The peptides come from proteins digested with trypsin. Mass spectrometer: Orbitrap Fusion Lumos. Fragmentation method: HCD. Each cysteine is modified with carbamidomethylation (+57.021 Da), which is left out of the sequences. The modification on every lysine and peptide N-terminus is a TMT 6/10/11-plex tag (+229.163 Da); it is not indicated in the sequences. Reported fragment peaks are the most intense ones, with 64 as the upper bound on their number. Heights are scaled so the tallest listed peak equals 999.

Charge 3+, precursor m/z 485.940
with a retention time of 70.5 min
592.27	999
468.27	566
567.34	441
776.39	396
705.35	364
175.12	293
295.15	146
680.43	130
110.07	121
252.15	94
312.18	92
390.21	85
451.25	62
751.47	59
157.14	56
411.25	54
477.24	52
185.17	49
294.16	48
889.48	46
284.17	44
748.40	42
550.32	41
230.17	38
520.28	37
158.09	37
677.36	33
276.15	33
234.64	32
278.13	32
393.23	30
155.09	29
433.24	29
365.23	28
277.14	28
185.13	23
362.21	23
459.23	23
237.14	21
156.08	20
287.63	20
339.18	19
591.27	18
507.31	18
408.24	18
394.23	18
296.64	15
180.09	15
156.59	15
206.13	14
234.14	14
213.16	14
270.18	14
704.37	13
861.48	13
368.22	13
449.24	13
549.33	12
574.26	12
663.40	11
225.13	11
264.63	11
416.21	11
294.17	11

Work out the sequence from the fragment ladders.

Precursor at m/z 485.940 and 3+, hence neutral mass 1454.798 Da.

Stepping through the y ions from the C-terminus, beginning from water plus a proton (19.018):
y1 175.12: +156.10 = R
y2 312.18: +137.06 = H
y3 411.25: +99.07 = V
y4 468.27: +57.02 = G
y5 567.34: +99.07 = V
y6 680.43: +113.09 = L/I
y7 751.47: +71.04 = A
Remainder from the last y ion to MH+: 704.34 = an unassigned stretch

In the b series, reading runs from the N-terminus and begins at a proton (1.007):
b1 390.21: +389.20 = C(+57.02) with the terminal +229.16
b2 477.24: +87.03 = S
b3 592.27: +115.03 = D
b4 705.35: +113.08 = L/I
b5 776.39: +71.04 = A
b6 889.48: +113.09 = L/I

The peptide comes out as CSDIAIVGVHR, calculated mass 1454.787 Da. The steps do not tell L from I, so the letters chosen there are not shown by the ladders.

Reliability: high
Annotation: {"110.07": "Imm-H", "156.59": "y2²⁺", "157.14": "internal IA-CO", "158.09": "y1-NH3", "175.12": "y1", "185.13": "internal IA", "185.17": "internal IV-CO", "206.13": "y3²⁺", "213.16": "internal IV", "230.17": "cleaved tag", "234.64": "y4²⁺", "237.14": "internal VH", "270.18": "internal IVG", "284.17": "y5²⁺", "294.16": "internal GVH", "294.17": "y2-H2O", "295.15": "y2-NH3", "312.18": "y2", "362.21": "a1", "390.21": "b1", "393.23": "internal VGVH", "394.23": "y3-NH3", "411.25": "y3", "449.24": "a2", "451.25": "y4-NH3", "459.23": "b2-H2O", "468.27": "y4", "477.24": "b2", "550.32": "y5-NH3", "567.34": "y5", "574.26": "b3-H2O", "592.27": "b3", "663.40": "y6-NH3", "677.36": "a4", "680.43": "y6", "705.35": "b4", "748.40": "a5", "751.47": "y7", "776.39": "b5", "861.48": "a6", "889.48": "b6"}